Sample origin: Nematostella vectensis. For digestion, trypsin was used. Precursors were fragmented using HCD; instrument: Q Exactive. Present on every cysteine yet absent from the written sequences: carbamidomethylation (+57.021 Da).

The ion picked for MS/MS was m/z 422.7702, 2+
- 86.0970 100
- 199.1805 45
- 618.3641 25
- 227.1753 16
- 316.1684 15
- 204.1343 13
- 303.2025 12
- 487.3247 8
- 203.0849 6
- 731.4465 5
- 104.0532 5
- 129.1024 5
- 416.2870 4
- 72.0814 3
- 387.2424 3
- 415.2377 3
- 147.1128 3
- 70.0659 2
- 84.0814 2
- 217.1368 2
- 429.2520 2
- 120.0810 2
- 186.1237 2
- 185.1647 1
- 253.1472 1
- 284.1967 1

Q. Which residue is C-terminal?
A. Lysine, written K.

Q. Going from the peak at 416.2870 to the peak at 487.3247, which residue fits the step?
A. The gap equals 71.0377 and corresponds to alanine (A), which has a residue mass of 71.0371.

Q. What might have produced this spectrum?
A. LLMALVGK
Certainty: almost certain, 99%

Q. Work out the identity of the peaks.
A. 72.0814 [imm(V)], 84.0814 [imm(K-17)], 86.0970 [imm(L/I)], 104.0532 [imm(M)], 129.1024 [y1-18], 147.1128 [y1], 186.1237 [y2-18], 199.1805 [a2], 203.0849 [int MA], 204.1343 [y2], 227.1753 [b2], 284.1967 [int ALV], 303.2025 [y3], 316.1684 [int LMA], 415.2377 [int MALV], 416.2870 [y4], 429.2520 [b4], 487.3247 [y5], 618.3641 [y6], 731.4465 [y7]

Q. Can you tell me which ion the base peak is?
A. The peak at m/z 86.0970 comes from imm(L/I), that is, the immonium ion of leucine or isoleucine.

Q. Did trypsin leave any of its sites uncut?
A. Zero.